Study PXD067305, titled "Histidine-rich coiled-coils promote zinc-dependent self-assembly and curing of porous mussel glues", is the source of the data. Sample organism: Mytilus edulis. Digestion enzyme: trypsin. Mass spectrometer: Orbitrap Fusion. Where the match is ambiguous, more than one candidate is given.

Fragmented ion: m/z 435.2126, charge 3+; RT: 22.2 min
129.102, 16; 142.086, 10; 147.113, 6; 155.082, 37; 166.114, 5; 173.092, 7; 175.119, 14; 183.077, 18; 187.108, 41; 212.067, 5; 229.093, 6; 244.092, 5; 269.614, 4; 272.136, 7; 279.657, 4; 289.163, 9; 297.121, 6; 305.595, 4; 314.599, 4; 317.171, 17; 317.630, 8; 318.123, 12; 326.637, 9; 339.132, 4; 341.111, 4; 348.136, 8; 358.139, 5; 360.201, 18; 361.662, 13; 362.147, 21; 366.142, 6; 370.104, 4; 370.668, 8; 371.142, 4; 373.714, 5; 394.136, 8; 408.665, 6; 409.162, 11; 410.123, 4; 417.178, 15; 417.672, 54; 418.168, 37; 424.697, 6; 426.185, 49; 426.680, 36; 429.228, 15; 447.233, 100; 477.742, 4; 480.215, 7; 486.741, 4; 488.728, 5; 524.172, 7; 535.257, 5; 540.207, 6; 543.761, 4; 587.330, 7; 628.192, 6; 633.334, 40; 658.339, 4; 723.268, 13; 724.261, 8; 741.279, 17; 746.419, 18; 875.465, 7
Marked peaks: 447.233 y4; 633.334 y5; 746.419 y6; 183.077 b2-H2O; 360.201 y3; 317.171 y5²⁺; 175.119 y1; 289.163 y2; 173.092 a2; 272.136 y2-NH3; 875.465 y7; 297.121 b3-H2O; 540.207 b5-H2O; 373.714 y6²⁺; 358.139 NNE internal; 486.741 y8-NH3²⁺; 543.761 y9-NH3²⁺
Putative IDs:
  EANNELK[Carboxymethyl]SANR [medium]
Observed mass: 1302.616 Da